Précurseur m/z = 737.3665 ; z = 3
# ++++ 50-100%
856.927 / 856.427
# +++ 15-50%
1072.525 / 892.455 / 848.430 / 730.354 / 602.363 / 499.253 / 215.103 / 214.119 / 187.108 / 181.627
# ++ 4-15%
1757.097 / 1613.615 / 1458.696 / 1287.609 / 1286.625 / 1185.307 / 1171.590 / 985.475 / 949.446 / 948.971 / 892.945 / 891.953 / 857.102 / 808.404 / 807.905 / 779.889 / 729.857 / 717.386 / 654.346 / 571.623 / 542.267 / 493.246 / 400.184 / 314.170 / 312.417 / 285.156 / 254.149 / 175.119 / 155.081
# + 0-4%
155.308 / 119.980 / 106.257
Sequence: DVVNAPGVTADVSHMDTGAVVR
Confidence in the match: 0.99
Mods: none | Share of listed intensity explained: 80% | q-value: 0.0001 | Order not fixed by the main ion series: D1-V2, G7-V8, T9-A10, T17-V21
Peaks accounted for: int. PG = 155.081, y(1) = 175.119, a(2) = 187.108, int. VN = 214.119, b(2) = 215.103, int. PGV = 254.149, int. VNA = 285.156, b(3) = 314.170, y(9)²⁺ = 493.246, b(5) = 499.253, y(6) = 602.363, y(7) = 717.386, y(14)²⁺ = 729.857, y(14)²⁺ M+1 = 730.354, y(16)²⁺ = 807.905, y(16)²⁺ M+1 = 808.404, y(8) = 848.430, y(17)²⁺ = 856.427, y(17)²⁺ M+1 = 856.927, y(18)²⁺ = 891.953, y(19)²⁺ = 948.971, y(9) = 985.475, y(10) = 1072.525, y(11) = 1171.590, y(12) = 1286.625, y(14) = 1458.696

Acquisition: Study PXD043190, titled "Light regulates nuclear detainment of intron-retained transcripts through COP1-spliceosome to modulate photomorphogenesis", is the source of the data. Taxon: Arabidopsis thaliana. Sample details: genotype: DCS1 overexpression (YFP tag); treatment: immunoprecipitation bait DCS1 (YFP tag). The sample was digested using trypsin. Tandem mass spectra were obtained on Orbitrap Fusion by means of HCD fragmentation.